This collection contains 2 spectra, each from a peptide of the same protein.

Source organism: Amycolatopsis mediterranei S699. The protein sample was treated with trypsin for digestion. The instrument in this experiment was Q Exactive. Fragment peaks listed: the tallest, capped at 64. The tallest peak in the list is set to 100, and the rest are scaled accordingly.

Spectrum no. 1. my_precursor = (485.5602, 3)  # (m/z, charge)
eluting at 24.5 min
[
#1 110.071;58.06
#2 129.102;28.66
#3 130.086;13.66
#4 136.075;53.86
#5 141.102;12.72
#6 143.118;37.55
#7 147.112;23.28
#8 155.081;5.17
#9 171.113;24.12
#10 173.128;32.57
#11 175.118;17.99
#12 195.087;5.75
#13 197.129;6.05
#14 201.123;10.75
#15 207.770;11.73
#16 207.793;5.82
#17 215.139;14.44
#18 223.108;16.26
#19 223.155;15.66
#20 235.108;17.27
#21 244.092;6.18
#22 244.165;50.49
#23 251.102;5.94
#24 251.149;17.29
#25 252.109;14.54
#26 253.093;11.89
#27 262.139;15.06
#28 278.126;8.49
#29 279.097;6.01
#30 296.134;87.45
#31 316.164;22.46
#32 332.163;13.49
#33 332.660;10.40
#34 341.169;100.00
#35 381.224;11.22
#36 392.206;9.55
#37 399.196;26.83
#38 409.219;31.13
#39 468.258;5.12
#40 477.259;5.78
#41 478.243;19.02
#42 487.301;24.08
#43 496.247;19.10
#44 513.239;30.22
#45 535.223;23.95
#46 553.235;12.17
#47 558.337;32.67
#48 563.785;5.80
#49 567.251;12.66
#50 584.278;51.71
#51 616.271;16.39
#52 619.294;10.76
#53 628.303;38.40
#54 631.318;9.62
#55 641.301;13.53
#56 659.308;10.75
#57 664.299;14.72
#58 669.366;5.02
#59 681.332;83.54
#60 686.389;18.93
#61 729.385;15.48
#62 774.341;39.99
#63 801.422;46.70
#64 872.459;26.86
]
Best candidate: TGHISYDPANHDK (confidence 0.99)
Peaks accounted for:
110.07 → H immonium
129.10 → y1-H2O
130.09 → y1-NH3
136.08 → Y immonium
147.11 → y1
173.13 → IS-CO internal
195.09 → GH internal
201.12 → IS internal
223.11 → SY-CO internal
223.16 → HI-CO internal
251.10 → SY internal
251.15 → HI internal
252.11 → NH internal
253.09 → HD internal
262.14 → y2
278.13 → b3-H2O
279.10 → YD internal
296.13 → b3
332.16 → y6-H2O++
332.66 → y6-NH3++
341.17 → y6++
381.22 → a4
399.20 → y3
409.22 → b4
468.26 → a5
478.24 → b5-H2O
496.25 → b5
513.24 → y4
535.22 → PANHD internal
567.25 → y5-NH3
584.28 → y5
631.32 → a6
641.30 → b6-H2O
659.31 → b6
664.30 → y6-NH3
681.33 → y6
774.34 → b7
Probable co-eluting peptide: VADQAAIQR [z=2] - b2 171.11, y1 175.12, y4 487.30, y5 558.34, y6 686.39, y7 801.42, y8 872.46

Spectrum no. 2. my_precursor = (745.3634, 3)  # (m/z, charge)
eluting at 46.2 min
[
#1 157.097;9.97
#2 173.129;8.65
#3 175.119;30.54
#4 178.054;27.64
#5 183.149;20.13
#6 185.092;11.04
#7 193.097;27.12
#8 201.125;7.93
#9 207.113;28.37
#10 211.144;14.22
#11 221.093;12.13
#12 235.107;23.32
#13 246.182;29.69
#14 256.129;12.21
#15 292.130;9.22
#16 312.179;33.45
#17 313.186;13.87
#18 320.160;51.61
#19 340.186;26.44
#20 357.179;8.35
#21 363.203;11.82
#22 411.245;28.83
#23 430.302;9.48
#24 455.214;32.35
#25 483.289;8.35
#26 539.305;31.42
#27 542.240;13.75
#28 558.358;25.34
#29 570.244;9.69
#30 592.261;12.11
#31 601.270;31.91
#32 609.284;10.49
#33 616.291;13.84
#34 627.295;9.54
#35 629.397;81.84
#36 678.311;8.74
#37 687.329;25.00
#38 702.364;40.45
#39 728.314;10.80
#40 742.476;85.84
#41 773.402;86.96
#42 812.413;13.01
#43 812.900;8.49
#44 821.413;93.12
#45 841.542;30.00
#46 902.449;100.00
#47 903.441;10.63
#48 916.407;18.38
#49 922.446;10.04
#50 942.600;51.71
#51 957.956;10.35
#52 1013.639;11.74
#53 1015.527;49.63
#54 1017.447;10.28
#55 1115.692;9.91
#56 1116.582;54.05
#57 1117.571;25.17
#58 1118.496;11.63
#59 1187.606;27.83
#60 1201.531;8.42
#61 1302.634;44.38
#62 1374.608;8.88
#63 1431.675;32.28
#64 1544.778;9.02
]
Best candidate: VGYASDPLEDATLEAYQVHR (confidence 0.99)
Peaks accounted for:
157.10 → b2
175.12 → y1
183.15 → PL-CO internal
193.10 → GY-CO internal
207.11 → YA-CO internal
211.14 → PL internal
221.09 → GY internal
235.11 → YA internal
292.13 → YQ internal
312.18 → y2
320.16 → b3
340.19 → PLE internal
411.25 → y3
455.21 → DPLE internal
539.31 → y4
627.30 → PLEDAT internal
702.36 → y5
773.40 → y6
812.41 → y14-H2O++
812.90 → y14-NH3++
821.41 → y14++
902.45 → y7
922.45 → y16++
957.96 → y17++
1015.53 → y8
1116.58 → y9
1118.50 → b11
1187.61 → y10
1201.53 → b12-H2O
1302.63 → y11
1431.68 → y12
1544.78 → y13

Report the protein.
2-oxoglutarate ferredoxin oxidoreductase subunit alpha (RAM_02775, A0A9R0NR10).

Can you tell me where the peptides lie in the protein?
VGYASDPLEDATLEAYQVHR (137-156), TGHISYDPANHDK (494-506).

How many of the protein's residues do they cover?
A total of 33 of 641 residues (5%).